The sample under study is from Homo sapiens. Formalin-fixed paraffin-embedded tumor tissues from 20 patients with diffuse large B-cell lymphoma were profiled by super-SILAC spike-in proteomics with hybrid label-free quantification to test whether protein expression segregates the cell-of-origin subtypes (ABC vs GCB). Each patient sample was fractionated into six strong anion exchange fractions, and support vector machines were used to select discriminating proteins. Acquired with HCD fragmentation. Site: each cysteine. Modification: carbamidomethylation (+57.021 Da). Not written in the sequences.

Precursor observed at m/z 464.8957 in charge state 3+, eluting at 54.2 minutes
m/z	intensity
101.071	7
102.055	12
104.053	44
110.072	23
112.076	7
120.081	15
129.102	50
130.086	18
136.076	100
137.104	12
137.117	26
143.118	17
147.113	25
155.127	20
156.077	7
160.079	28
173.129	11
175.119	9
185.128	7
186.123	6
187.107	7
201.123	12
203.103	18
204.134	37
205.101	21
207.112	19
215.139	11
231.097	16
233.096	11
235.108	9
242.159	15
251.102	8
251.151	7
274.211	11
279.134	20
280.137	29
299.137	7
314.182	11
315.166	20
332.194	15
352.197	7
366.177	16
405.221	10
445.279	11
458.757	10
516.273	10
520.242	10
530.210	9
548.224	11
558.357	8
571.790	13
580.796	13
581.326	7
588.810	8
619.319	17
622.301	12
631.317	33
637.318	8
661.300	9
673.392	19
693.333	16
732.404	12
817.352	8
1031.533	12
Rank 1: MTEDN[+0.9840]KDLIQGK
ID confidence: 99%
Chemical formula: C57H97N15O23S | Matched intensity: 41% | Neutral mass: 1391.665 Da | Residues the ladder does not order: N5-K6
Peak labels:
129.102 y1-H2O+
104.053 immonium M
204.134 y2+
631.317 y11++
147.113 y1+
205.101 a2+
315.166 y3-NH3+
673.392 y6+
130.086 y1-NH3+
332.194 y3+
571.790 y10-H2O++
580.796 y10++
622.301 y11-H2O++
102.055 immonium E
1031.533 y9+
233.096 b2+
445.279 y4+
314.182 y3-H2O+
516.273 y9++
458.757 y8++
558.357 y5+
187.107 y2-NH3+
101.071 immonium Q
186.123 y2-H2O+